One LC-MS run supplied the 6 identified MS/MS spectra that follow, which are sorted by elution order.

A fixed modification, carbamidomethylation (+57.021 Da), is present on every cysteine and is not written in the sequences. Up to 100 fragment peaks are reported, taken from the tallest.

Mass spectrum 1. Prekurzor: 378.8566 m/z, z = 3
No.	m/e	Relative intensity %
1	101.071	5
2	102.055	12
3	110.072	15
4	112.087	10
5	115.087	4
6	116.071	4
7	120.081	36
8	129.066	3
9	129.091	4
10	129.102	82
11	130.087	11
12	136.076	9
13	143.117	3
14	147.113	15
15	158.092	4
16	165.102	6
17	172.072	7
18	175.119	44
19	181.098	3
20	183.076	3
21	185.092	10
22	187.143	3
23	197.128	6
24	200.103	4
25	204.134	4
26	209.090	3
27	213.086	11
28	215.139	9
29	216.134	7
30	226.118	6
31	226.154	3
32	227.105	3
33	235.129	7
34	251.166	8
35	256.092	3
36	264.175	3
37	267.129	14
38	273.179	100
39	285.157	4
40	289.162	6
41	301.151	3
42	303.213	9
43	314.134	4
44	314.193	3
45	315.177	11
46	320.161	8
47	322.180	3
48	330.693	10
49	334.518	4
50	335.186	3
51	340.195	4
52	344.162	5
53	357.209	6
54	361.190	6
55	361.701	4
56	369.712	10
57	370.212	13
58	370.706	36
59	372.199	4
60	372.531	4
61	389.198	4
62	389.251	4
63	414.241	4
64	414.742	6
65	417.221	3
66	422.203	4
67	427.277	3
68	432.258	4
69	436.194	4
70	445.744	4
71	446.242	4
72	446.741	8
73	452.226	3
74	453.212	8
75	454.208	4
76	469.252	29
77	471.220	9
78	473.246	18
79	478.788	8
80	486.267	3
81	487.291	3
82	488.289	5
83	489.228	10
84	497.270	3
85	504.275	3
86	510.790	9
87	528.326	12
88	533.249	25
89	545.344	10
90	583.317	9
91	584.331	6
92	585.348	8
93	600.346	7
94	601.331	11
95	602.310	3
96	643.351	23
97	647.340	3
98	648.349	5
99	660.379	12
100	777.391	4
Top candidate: KGDSTLPM[Oxidation]NR
Conf.: high
Calculated monoisotopic mass: 1133.5499 Da | Backbone bonds with an ion: 6 of 9
Fragment annotation: 112.09: immonium R-NH3 | 158.09: y1-NH3 | 175.12: y1 | 235.13: y4-CH4SO++ | 267.13: y4++ | 289.16: y2 | 301.15: b3 | 372.20: y3-CH4SO | 436.19: y3 | 469.25: y4-CH4SO | 471.22: b5-H2O | 489.23: b5 | 533.25: y4 | 602.31: b6

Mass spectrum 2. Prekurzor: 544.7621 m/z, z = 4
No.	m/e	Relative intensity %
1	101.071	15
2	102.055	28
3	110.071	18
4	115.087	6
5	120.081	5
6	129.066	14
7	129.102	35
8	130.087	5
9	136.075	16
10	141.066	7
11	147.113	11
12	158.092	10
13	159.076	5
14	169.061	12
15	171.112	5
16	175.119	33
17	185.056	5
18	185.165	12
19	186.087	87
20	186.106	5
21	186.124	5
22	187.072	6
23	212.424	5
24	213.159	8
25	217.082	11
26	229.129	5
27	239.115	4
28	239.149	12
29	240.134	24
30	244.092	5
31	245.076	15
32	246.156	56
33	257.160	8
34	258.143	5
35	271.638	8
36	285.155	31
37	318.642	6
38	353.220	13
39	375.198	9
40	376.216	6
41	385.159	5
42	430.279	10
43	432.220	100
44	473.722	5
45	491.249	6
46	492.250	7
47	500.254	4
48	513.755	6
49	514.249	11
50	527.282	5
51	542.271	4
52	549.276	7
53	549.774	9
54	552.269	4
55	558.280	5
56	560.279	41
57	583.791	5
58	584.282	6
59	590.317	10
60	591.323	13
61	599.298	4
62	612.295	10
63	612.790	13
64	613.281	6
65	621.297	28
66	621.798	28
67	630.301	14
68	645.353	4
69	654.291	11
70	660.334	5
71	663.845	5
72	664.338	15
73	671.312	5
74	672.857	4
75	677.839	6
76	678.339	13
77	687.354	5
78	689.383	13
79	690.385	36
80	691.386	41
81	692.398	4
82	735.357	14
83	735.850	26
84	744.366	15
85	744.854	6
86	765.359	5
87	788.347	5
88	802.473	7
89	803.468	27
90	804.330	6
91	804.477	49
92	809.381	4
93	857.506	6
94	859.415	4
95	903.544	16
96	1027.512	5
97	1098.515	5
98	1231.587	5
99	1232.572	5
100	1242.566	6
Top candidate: QKGSYLTHEASGLDEQGEAR
Conf.: high
Calculated monoisotopic mass: 2175.0192 Da | Backbone bonds with an ion: 9 of 19
Fragment annotation: 101.07: a1 | 102.06: immonium E | 110.07: immonium H | 120.08: b2-H2O++ | 136.08: immonium Y | 141.07: AS-H2O internal | 158.09: y1-NH3 | 159.08: AS internal | 169.06: GE-H2O internal | 171.11: GL internal | 175.12: y1 | 186.12: KG internal | 187.07: GE internal | 217.08: DE-CO internal | 229.13: y2-NH3 | 239.12: TH internal | 239.15: b2-H2O | 240.13: b2-NH3 | 245.08: DE internal | 246.16: y2 | 257.16: b2 | 258.14: SGL internal | 271.64: y5-H2O++ | 375.20: y3 | 432.22: y4 | 513.76: b9-H2O++ | 514.25: b9-NH3++ | 542.27: y5-H2O | 549.28: b10-H2O++ | 549.77: b10-H2O++ isotope | 558.28: b10++ | 560.28: y5 | 621.30: b12-H2O++ | 621.80: b12-H2O++ isotope | 630.30: b12++ | 660.33: b6-NH3 | 671.31: y6-H2O | 677.84: b13-H2O++ | 735.36: b14-H2O++ | 735.85: b14-NH3++ | 744.37: b14++ | 1098.52: b10-NH3 | 1242.57: b12-NH3
Likely interfering peptide: ANVIVVDTQK (2+, m/z 543.81): 147.11: y1 | 186.09: b2 | 285.16: b3 | 376.22: y3 | 491.25: y4 | 590.32: y5 | 689.38: y6

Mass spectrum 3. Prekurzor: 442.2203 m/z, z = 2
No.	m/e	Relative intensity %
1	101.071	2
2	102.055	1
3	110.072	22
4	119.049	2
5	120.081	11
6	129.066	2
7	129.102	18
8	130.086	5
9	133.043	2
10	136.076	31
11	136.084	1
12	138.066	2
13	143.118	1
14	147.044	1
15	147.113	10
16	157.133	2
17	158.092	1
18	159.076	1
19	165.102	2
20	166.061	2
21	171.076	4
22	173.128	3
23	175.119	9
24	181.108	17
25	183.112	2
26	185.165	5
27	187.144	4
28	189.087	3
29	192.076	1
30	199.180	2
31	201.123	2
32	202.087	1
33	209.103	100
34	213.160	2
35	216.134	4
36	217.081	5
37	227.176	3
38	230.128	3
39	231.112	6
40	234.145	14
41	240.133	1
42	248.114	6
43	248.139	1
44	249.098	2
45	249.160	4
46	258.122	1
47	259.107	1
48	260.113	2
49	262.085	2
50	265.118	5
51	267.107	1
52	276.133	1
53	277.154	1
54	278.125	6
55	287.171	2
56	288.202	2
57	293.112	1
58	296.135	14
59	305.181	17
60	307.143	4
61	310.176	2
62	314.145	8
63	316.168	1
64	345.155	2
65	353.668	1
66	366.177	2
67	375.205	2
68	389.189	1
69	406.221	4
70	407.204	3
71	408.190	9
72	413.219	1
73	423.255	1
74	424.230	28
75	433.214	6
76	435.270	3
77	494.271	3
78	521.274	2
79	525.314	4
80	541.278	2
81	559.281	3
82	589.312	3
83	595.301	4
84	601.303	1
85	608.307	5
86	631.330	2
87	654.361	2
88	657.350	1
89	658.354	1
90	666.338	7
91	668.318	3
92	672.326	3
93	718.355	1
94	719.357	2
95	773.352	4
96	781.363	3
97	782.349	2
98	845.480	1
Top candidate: QFSITCK
Conf.: high
Calculated monoisotopic mass: 882.4269 Da | Backbone bonds with an ion: 5 of 6
Fragment annotation: 101.07: a1 | 120.08: immonium F | 129.10: y1-H2O | 130.09: y1-NH3 | 133.04: immonium C(cam) | 147.11: y1 | 248.14: a2 | 258.12: b2-H2O | 259.11: b2-NH3 | 276.13: b2 | 307.14: y2 | 345.16: b3-H2O | 408.19: y3 | 433.21: parent-H2O++ | 521.27: y4 | 559.28: b5-H2O | 608.31: y5
Likely interfering peptide: TDACFIR (2+, m/z 441.71): 175.12: y1 | 217.08: b2 | 288.20: y2 | 435.27: y3 | 595.30: y4 | 666.34: y5 | 781.36: y6

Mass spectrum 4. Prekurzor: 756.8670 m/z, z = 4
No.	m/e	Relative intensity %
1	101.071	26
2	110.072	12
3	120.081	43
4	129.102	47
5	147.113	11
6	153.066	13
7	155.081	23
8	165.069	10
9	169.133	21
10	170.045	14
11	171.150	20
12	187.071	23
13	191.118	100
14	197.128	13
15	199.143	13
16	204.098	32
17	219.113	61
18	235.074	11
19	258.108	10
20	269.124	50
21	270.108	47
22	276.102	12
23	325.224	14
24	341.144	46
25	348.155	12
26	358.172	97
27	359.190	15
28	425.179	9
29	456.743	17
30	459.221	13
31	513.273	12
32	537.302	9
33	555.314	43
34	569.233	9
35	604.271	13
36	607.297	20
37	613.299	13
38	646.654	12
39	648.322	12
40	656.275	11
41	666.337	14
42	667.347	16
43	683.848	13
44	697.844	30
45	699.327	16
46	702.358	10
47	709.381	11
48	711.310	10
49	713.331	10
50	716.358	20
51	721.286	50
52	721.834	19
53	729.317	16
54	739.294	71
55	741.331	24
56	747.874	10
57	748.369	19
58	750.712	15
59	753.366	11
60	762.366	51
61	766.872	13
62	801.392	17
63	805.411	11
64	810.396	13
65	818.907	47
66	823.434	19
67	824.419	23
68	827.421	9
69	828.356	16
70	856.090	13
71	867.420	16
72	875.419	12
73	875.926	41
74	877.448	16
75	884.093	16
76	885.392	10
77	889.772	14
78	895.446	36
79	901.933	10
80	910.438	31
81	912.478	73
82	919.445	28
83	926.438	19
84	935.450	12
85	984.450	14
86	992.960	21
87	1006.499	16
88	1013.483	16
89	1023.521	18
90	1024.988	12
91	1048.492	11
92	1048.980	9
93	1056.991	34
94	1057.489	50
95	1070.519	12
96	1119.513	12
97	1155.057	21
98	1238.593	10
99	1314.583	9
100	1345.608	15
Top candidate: AFEGQAHSGKGPAGVELNSM[Oxidation]QPVKETPGNA
Conf.: very high
Calculated monoisotopic mass: 3023.4407 Da | Backbone bonds with an ion: 19 of 29
Fragment annotation: 101.07: immonium Q | 110.07: immonium H | 120.08: immonium F | 155.08: GP internal | 169.13: PV-CO internal | 187.07: y2-NH3 | 191.12: a2 | 197.13: PV internal | 204.10: y2 | 219.11: b2 | 235.07: SM[Oxidation] internal | 269.12: PGN internal | 276.10: M[Oxidation]Q internal | 325.22: PVK internal | 341.14: y4-NH3 | 348.16: b3 | 358.17: y4 | 359.19: KET internal | 456.74: y9++ | 459.22: y5 | 555.31: PVKET internal | 604.27: b6 | 613.30: b19+++ | 697.84: b15++ | 699.33: y7-NH3 | 716.36: y7 | 741.33: b7 | 753.37: b16-H2O++ | 762.37: b16++ | 810.40: b17-NH3++ | 818.91: b17++ | 828.36: b8 | 856.09: b25+++ | 867.42: b18-NH3++ | 875.93: b18++ | 885.39: b9 | 889.77: b26+++ | 895.45: y9-NH3 | 910.44: b19-H2O++ | 912.48: y9 | 919.45: b19++ | 984.45: b20-NH3++ | 992.96: b20++ | 1006.50: y20++ | 1013.48: b10 | 1023.52: y10-NH3 | 1056.99: b21++ | 1057.49: b21++ isotope | 1155.06: b23++ | 1238.59: b13

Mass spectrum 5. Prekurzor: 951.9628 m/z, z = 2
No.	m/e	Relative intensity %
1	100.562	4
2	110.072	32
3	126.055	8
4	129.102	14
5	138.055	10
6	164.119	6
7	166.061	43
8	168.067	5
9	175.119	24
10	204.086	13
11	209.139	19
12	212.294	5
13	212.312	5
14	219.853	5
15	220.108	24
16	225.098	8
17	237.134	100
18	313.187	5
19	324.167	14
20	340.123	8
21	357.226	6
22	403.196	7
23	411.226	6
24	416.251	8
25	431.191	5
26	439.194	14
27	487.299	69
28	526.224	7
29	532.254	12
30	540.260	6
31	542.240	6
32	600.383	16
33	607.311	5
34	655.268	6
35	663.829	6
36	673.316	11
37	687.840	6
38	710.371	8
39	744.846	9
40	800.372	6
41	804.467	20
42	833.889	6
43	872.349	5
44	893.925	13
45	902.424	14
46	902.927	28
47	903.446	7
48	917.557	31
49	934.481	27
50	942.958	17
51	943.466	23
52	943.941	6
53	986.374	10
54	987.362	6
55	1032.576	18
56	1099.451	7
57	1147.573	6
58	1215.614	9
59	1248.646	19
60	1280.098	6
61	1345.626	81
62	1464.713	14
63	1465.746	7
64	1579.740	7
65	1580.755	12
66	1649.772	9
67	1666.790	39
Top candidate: VHSDSETDDIGFIPSKR
Conf.: very high
Calculated monoisotopic mass: 1901.9119 Da | Backbone bonds with an ion: 12 of 16
Fragment annotation: 110.07: immonium H | 175.12: y1 | 209.14: a2 | 225.10: HS internal | 237.13: b2 | 313.19: PSK internal | 324.17: b3 | 340.12: HSD internal | 439.19: b4 | 487.30: y4 | 526.22: b5 | 600.38: y5 | 655.27: b6 | 804.47: y7 | 833.89: y15++ | 893.93: y16-NH3++ | 902.42: y16++ | 902.93: y16++ isotope | 917.56: y8 | 942.96: parent-H2O++ | 943.47: parent-H2O++ isotope | 986.37: b9 | 1032.58: y9 | 1099.45: b10 | 1248.65: y11 | 1464.71: y13 | 1579.74: y14 | 1580.76: y14 isotope | 1649.77: y15-NH3 | 1666.79: y15

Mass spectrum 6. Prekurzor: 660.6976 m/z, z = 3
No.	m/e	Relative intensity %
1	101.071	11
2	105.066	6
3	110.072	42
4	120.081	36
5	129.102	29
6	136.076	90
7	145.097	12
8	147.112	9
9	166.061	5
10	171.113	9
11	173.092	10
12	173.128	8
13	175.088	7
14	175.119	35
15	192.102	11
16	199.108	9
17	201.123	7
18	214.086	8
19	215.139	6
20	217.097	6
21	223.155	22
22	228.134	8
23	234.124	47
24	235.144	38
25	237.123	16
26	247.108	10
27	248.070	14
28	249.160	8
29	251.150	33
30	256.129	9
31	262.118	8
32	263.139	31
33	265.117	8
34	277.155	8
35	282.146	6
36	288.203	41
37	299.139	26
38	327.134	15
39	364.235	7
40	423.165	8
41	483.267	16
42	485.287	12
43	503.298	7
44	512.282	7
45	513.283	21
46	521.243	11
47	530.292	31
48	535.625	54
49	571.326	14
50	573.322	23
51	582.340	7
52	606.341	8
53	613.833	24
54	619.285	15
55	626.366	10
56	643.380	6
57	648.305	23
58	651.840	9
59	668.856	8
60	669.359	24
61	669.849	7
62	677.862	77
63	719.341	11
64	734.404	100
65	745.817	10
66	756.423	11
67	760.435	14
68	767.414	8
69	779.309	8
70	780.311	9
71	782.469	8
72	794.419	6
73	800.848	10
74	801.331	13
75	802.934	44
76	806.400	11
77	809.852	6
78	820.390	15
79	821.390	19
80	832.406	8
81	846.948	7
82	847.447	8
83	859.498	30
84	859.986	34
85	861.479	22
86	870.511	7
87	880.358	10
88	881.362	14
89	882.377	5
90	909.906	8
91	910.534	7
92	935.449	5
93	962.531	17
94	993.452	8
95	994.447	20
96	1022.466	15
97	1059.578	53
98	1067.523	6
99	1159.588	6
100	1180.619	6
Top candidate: YVLHIQGSQGIGRPGEIR
Conf.: high
Calculated monoisotopic mass: 1979.0701 Da | Backbone bonds with an ion: 8 of 17
Fragment annotation: 101.07: immonium Q | 110.07: immonium H | 136.08: immonium Y | 175.12: y1 | 228.13: GIG internal | 235.14: a2 | 263.14: b2 | 277.16: y5-H2O++ | 288.20: y2 | 364.24: LHI internal | 485.29: a4 | 513.28: b4 | 535.63: y15+++ | 573.32: y16+++ | 606.34: y17+++ | 613.83: y12++ | 626.37: b5 | 668.86: y13-H2O++ | 677.86: y13++ | 734.40: y14++ | 767.41: y7-NH3 | 794.42: b7-NH3 | 802.93: y15++ | 846.95: b16++ | 847.45: b16++ isotope

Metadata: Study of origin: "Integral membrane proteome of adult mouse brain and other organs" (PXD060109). Material from Mus musculus was analysed. The sample: genotype: wild type; material: forebrain; extract: integral membrane fraction (carbonate-extracted); time: adult. Proteolysis was carried out with trypsin.